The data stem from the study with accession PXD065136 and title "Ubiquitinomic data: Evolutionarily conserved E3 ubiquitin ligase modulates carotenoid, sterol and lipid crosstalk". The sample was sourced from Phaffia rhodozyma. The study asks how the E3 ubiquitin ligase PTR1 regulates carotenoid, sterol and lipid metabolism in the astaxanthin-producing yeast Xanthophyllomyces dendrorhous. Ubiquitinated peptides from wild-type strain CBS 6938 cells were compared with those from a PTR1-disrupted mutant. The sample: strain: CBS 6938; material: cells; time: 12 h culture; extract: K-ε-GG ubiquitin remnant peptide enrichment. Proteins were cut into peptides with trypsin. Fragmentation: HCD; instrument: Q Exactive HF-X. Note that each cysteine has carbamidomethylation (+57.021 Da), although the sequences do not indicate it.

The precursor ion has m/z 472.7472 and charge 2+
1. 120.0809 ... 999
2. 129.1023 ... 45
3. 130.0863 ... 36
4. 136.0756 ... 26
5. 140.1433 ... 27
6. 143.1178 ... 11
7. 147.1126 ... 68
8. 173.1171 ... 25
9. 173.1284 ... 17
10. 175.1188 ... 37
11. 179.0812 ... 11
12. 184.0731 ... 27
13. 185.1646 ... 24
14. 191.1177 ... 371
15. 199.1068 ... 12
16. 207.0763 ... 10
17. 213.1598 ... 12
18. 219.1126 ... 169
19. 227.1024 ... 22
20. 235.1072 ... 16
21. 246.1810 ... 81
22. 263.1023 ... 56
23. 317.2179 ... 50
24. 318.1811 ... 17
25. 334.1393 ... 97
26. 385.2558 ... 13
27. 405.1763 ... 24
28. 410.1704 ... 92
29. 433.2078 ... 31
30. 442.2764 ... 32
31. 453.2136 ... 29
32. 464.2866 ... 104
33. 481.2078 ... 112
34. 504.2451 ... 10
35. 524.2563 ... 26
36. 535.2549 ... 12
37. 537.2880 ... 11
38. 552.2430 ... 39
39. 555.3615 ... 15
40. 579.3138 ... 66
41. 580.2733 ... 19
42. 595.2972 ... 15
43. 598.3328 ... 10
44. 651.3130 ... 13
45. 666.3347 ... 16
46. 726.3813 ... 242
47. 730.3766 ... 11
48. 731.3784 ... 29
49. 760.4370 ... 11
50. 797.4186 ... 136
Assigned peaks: y1 (147.11), y2 (246.18), y3 (317.22), y4 (464.29), y5 (579.31), y6 (726.38), y7 (797.42), b2 (219.11), b4 (481.21), y1-H2O (129.10), y1-NH3 (130.09), a2 (191.12), a4 (453.21), int. FD-CO (235.11), int. FD (263.10), int. FAV (318.18), int. AFD (334.14), int. FDF (410.17), int. DFAV (433.21), Imm-F (120.08)
Ranked matches: {"FAFDFAVK": "99%"}
Formula: C48H65N9O11; Calculated mass: 943.4804 Da; Share of listed intensity explained: 83%; Backbone bonds with an ion: 7 of 7; Neutral mass: 943.480 Da; Order taken from the database: none